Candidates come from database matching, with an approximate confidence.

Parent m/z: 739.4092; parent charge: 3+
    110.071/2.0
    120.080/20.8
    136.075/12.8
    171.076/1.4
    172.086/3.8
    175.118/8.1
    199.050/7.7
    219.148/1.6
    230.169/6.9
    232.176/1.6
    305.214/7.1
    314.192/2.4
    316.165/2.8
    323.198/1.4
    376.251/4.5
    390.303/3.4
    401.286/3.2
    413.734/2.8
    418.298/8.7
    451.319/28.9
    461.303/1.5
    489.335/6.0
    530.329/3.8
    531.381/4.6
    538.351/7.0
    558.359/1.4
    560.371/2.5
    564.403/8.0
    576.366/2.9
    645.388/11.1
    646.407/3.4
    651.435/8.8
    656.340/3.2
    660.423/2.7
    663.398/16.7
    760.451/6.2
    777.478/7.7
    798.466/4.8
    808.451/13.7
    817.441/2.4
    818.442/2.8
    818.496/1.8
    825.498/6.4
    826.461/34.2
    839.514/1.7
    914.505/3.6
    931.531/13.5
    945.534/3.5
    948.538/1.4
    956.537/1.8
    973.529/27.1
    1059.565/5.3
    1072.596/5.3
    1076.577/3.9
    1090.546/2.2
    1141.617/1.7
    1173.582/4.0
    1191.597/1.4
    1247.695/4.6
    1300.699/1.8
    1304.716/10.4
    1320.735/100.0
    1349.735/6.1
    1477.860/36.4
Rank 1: [TMTpro]-AISSYFVSTMSSSIK[TMTpro] (confident)
Modified residues: a TMTpro tag on the N-terminus and a TMTpro tag on K15
Monoisotopic mass: 2215.2056 Da
Error: +0.1 ppm
Species: Mus musculus
Fragment matches: imm F at 120.080, imm Y at 136.075, cleaved tag at 305.214, b1 at 376.251, y1 at 451.319, b2 at 489.335, b3-H2O at 558.359, y2 at 564.403, b3 at 576.366, b4-H2O at 645.388, y3 at 651.435, b4 at 663.398, a5 at 798.466, b5-H2O at 808.451, y5 at 825.498, b5 at 826.461, a6 at 945.534, y6 at 956.537, b6 at 973.529, b7 at 1072.596, b8-H2O at 1141.617

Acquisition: Sample species: Mus musculus. Sample details: material: chondrocytes; extract: total protein (unenriched); fraction: 12. Digest: trypsin. The instrument was Orbitrap Fusion Lumos.